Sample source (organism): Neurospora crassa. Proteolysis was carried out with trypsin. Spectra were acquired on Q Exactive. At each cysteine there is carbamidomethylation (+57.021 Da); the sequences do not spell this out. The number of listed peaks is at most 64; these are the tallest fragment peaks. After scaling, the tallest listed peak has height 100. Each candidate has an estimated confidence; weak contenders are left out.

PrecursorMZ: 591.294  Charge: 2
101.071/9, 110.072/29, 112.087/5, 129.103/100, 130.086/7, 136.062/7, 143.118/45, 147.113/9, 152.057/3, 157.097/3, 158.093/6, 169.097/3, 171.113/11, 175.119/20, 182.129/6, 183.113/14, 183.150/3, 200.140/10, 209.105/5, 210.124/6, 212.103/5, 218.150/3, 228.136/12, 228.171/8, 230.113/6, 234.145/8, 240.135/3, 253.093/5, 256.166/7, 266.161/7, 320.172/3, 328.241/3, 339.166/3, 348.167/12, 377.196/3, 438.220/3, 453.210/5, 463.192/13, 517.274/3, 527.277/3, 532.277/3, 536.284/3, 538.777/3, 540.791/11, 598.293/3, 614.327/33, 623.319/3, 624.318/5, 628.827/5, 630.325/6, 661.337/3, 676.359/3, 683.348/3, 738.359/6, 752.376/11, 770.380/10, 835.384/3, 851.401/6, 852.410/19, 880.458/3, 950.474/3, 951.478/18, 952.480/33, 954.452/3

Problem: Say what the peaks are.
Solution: 147.11 y1 +K; 218.15 y2 +A; 598.29 y5 +HNE; 954.45 y8 +QDI; 527.28 y9++ +V; 228.14 b2 +QV; 129.10 y1-H2O; 130.09 y1-NH3; 210.12 b2-H2O; 339.17 b3-NH3; 453.21 b4-H2O; 101.07 a1; 200.14 a2; 110.07 imm(H)

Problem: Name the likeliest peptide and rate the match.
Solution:
* QVQDIHNEAK: 90%

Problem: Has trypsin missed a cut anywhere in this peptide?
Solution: Zero.

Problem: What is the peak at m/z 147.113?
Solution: Peak m/z 147.113 -> y1: the last residue (K), charge 1+.

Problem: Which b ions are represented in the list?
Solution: b2.

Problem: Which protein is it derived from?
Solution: RNA-binding protein Vip1 (NCU05488, Q7S6V1), residues 202 to 211.